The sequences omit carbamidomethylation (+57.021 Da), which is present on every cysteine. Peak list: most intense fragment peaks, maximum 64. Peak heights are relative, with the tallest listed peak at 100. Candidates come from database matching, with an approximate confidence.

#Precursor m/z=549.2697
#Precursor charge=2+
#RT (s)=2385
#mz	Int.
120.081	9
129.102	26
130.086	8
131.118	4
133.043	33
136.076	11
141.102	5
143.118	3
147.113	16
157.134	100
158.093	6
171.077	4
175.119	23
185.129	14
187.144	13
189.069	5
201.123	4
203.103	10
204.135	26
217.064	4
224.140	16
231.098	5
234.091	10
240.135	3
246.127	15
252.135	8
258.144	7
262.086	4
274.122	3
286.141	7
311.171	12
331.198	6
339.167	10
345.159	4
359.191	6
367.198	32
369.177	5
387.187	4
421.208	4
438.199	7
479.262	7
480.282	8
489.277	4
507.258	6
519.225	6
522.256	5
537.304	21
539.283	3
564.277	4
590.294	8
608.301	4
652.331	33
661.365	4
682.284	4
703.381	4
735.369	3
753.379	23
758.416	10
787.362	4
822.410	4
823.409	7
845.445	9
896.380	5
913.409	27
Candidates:
1. AICTN[Deamidated]GLYGK (0.99)
PTMs: deamidation on N5 | Chemical formula: C47H76N12O16S | Monoisotopic mass: 1096.5223 Da | Error: +2.3 ppm | Intensity explained: 62% | Bonds covered: 8 of 9 | Precursor neutral mass: 1096.525 Da | Residues whose order the peaks leave open: A1-I2
Labelled peaks:
y1 147.11
y2 204.14
y3 367.20
y4 480.28
y5 537.30
y6 652.33
y7 753.38
y8 913.41
b2 185.13
b3 345.16
y1-H2O 129.10
y1-NH3 130.09
y7-H2O 735.37
y8-NH3 896.38
a2 157.13
CT-CO internal 234.09
IC-CO internal 246.13
CT internal 262.09
IC internal 274.12
N[Deamidated]GL internal 286.14
TN[Deamidated]GL internal 387.19
immonium C(cam) 133.04
immonium Y 136.08

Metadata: Species sampled: Homo sapiens. Experimental condition: clinical group: histologically normal; time: adult; material: frontal cortex; extract: SDS-PAGE gel protein fractionation; method: gel fractionation, LTQ Orbitrap Elite; fraction: 02. How were the ions fragmented? By HCD.